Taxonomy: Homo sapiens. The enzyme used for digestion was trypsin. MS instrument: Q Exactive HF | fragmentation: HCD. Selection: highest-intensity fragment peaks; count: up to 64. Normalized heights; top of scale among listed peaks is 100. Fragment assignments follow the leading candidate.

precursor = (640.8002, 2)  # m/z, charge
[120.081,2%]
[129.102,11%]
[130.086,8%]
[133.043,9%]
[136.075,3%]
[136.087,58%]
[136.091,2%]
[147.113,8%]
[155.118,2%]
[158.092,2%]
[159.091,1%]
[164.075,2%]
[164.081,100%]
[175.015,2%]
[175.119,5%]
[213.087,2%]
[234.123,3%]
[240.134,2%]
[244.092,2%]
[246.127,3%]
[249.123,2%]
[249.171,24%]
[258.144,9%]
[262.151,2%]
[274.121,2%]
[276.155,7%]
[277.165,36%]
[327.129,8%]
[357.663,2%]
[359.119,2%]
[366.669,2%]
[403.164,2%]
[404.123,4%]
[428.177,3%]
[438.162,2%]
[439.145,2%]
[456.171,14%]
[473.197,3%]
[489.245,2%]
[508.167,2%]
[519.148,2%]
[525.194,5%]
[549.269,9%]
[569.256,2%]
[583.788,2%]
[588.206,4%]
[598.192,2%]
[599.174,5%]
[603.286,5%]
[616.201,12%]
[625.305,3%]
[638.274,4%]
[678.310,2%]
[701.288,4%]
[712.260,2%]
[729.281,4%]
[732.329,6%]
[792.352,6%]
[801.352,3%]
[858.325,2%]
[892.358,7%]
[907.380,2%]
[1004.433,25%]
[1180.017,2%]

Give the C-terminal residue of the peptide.
K, lysine.

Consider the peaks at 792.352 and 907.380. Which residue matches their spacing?
The match is aspartate (D): gap 115.028, residue mass 115.027.

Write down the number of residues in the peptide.
10 residues in total.

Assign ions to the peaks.
y1 +K = 147.11, y2 +E = 276.16, y4 +C(cam)I = 549.27, y5 +E = 678.31, y6 +N = 792.35, y7 +D = 907.38, y8 +P = 1004.43, b1 +(+26)-H = 164.08, b2 +L = 277.17, b4 +PD = 489.25, b5 +N = 603.29, b6 +E = 732.33, b6++ = 366.67, b7 +C(cam) = 892.36, y1-H2O = 129.10, y1-NH3 = 130.09, y2-H2O = 258.14, b6-H2O++ = 357.66, a1 = 136.09, a2 = 249.17, PD internal = 213.09, NE internal = 244.09, C(cam)I-CO internal = 246.13, C(cam)I internal = 274.12, PDN internal = 327.13, DNE internal = 359.12, EC(cam)I internal = 403.16, NEC(cam) internal = 404.12, PDNE internal = 456.17, DNEC(cam) internal = 519.15, PDNEC(cam) internal = 616.20, PDNEC(cam)I internal = 729.28, Imm-C(cam) = 133.04

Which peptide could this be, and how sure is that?
  (+26)-HLPDNEC(cam)IEK (confidence 0.90)

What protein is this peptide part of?
Arginine--tRNA ligase, cytoplasmic (RARS1, P54136), residues 144 to 153.

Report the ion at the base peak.
At m/z 164.081: b1, corresponding to the first residue (H), charge 1+.

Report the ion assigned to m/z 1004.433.
Ion: y8. m/z: 1004.433. Corresponds to the last 8 residues (PDNECIEK), charge 1+.